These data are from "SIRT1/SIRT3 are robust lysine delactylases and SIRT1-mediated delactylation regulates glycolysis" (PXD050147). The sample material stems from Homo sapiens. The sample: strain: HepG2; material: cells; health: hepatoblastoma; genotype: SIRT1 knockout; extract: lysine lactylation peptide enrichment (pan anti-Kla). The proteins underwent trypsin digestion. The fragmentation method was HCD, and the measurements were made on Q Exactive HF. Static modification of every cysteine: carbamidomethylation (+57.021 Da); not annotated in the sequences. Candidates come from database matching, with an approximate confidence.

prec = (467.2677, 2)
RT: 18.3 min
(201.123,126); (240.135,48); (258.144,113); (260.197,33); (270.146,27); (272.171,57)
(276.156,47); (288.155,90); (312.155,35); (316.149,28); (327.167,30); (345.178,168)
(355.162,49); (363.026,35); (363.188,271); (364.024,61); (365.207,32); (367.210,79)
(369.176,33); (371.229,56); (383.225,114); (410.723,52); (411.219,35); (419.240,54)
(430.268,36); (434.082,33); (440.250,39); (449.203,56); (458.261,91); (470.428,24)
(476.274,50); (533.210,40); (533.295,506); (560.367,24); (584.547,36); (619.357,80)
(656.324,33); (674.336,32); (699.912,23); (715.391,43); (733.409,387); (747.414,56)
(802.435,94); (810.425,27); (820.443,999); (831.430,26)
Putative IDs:
* ISK(+72.02)GLSEK, probability 90%
Elemental formula: C40H72N10O15
Explained intensity: 77%
Cleavages seen: 6 of 7
Stretches of unproven order: E7-K8
Fragment annotation: [(820.443, "y7"), (533.295, "y5"), (733.409, "y6"), (363.188, "y3"), (345.178, "y3-H2O"), (201.123, "b2"), (383.225, "b3-H2O"), (258.144, "y2-H2O"), (802.435, "y7-H2O"), (458.261, "b4"), (288.155, "internal SK(+72.02)"), (367.210, "y6²⁺"), (371.229, "internal K(+72.02)GL"), (410.723, "y7²⁺"), (476.274, "y4"), (276.156, "y2"), (715.391, "y6-H2O"), (440.250, "b4-H2O"), (430.268, "a4"), (270.146, "internal SK(+72.02)-H2O")]